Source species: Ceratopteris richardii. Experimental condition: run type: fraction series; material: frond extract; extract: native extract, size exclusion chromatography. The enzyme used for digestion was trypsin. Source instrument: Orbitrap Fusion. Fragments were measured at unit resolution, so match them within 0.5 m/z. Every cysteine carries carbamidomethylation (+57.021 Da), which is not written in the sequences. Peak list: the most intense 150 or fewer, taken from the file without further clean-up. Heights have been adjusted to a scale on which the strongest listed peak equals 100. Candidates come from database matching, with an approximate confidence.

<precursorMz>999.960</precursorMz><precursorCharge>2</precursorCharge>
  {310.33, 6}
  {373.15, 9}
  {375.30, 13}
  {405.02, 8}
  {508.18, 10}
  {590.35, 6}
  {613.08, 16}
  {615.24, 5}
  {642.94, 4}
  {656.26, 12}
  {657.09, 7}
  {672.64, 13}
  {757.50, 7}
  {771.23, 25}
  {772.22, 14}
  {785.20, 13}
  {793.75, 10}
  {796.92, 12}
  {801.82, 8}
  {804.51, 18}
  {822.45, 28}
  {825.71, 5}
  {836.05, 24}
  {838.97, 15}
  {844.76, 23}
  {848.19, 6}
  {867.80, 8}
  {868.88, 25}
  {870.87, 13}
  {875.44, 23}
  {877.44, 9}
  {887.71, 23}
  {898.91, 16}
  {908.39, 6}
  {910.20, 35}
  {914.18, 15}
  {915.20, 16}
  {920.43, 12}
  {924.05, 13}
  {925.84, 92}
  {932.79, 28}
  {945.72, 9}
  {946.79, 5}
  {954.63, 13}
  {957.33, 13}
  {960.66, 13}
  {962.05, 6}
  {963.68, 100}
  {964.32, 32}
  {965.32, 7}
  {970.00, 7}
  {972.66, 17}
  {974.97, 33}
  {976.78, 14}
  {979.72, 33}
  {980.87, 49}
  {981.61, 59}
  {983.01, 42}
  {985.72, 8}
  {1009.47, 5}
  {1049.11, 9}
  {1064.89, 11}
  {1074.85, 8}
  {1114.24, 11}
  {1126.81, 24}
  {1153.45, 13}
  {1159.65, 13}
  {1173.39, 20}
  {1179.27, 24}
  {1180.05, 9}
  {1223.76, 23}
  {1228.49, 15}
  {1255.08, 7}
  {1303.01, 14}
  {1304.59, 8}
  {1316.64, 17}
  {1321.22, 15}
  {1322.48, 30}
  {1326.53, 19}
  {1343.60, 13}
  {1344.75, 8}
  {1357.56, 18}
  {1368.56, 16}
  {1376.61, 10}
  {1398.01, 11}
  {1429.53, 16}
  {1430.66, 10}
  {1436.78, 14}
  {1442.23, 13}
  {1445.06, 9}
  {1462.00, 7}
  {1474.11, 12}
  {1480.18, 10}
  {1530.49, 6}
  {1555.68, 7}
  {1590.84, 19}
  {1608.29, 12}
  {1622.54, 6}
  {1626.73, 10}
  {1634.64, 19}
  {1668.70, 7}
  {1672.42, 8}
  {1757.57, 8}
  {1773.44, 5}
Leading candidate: LQNLTLDDDEADPDAPEK, high, 90%
Bonds covered: 8 of 17
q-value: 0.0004
Observed mass: 1997.905 Da
Order taken from the database: L1-N3, D7-A11, P13-D14, P16-K18
Labelled peaks: 373.15 = y3, 656.26 = y6, 657.09 = y6 iso1, 771.23 = y7, 772.22 = y7 iso1, 822.45 = y15++, 1228.49 = b11, 1316.64 = y12, 1326.53 = b12-NH3, 1343.60 = b12, 1344.75 = b12 iso1, 1429.53 = y13, 1430.66 = y13 iso1, 1530.49 = y14, 1555.68 = b14, 1626.73 = b15